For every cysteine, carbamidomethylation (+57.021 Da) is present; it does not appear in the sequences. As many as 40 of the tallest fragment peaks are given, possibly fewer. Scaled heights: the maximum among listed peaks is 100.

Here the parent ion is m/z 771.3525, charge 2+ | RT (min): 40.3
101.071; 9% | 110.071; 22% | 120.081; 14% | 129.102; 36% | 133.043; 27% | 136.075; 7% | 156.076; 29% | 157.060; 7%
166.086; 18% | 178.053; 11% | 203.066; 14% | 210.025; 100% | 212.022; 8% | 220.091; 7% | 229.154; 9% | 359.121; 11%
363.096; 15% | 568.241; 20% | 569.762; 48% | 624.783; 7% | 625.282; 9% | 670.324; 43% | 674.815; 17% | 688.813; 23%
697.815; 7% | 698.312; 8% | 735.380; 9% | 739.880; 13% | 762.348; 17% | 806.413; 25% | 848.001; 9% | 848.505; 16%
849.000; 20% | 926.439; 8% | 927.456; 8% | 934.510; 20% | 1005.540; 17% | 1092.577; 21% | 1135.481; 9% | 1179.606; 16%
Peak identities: F immonium at 120.08, C(cam) immonium at 133.04, y1 at 166.09, b2 at 203.07, b3 at 363.10, b11 2+ at 568.24, b12 2+ at 624.78, b12 2+ isotope at 625.28, y13 2+ at 670.32, b14 2+ at 688.81, y7 at 735.38, precursor-H2O 2+ at 762.35, y8 at 806.41, y9 at 934.51, y10 at 1005.54, y11 at 1092.58, b11 at 1135.48, y12 at 1179.61
Candidates:
1) SDCSSAKARGDLGAF, probability 0.99
Chemical formula: C62H100N20O24S
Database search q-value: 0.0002
Source protein: Peptidyl-prolyl cis-trans isomerase NIMA-interacting 1 (PIN1, Q13526)
Location: 111-125
Neutral mass: 1540.690 Da
Residues whose order the peaks leave open: S1-D2, R9-D11, G13-A14

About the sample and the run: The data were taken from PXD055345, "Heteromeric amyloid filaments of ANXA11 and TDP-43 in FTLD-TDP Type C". Species: Homo sapiens. Sample conditions: material: prefrontal cortex, sarkosyl-insoluble filament extract; clinical group: FTLD-TDP type C; extract: sarkosyl-insoluble, chymotrypsin digest; fraction: 1. Peptides were generated by digestion with chymotrypsin. The instrument was Q Exactive Plus, and the fragmentation method was HCD.